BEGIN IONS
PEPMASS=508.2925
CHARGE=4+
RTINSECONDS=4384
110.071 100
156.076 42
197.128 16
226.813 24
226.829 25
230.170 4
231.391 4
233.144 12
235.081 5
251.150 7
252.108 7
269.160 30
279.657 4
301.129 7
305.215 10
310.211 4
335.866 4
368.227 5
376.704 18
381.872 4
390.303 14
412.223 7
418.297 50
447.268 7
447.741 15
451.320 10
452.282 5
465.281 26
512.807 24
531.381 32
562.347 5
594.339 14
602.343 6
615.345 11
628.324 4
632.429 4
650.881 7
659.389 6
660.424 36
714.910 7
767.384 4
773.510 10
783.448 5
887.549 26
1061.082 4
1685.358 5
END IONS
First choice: [TMTpro]-IIEINHYLQHPVLH, confident, 99%
Modified residues: a TMTpro tag on the N-terminus; Theoretical neutral mass: 2029.1434 Da; Matched intensity: 75%; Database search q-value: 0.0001; Neutral mass: 2029.141 Da; Order not shown by the fragments: none
Explained peaks: 110.071 is imm. H, 156.076 is y1, 197.128 is PV internal, 233.144 is y4++, 251.150 is y2-H2O, 252.108 is NH internal, 269.160 is y2, 301.129 is HY internal, 305.215 is whole tag, 310.211 is PVL internal, 368.227 is y3, 381.872 is y9+++, 390.303 is a1, 418.297 is b1, 447.268 is y4-H2O, 465.281 is y4, 512.807 is b6++, 531.381 is b2, 594.339 is b7++, 602.343 is y5, 632.429 is a3, 650.881 is b8++, 660.424 is b3, 714.910 is b9++, 773.510 is b4, 887.549 is b5

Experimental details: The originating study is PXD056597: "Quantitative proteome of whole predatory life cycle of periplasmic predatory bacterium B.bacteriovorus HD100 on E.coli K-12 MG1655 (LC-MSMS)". Origin (species): Bdellovibrio bacteriovorus HD100. Experimental condition: strain: HD100 and K-12 MG1655; material: cell pellet; genotype: wild type; medium: Ca/HEPES buffer. Proteins were digested with trypsin. The instrument used was Orbitrap Fusion Lumos.